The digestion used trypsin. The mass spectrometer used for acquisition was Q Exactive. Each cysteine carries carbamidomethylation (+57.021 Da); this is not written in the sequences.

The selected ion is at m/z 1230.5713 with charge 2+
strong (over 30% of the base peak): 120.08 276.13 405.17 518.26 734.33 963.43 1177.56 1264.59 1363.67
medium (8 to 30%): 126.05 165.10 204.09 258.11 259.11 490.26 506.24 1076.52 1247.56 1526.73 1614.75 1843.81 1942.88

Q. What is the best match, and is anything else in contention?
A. FQEIVDDSYVSTLTQNNNNMK
Match confidence: secure, 99%

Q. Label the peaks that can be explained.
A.
120.08,immonium F
258.11,int. QE
259.11,b2-NH3
276.13,b2
405.17,b3
490.26,a4
506.24,y4
518.26,b4
734.33,y6
963.43,y8
1076.52,y9
1177.56,y10
1247.56,y11-NH3
1264.59,y11
1363.67,y12
1526.73,y13
1843.81,y16
1942.88,y17

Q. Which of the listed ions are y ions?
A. y4, y6, y8, y9, y10, y11, y12, y13, y16 and y17.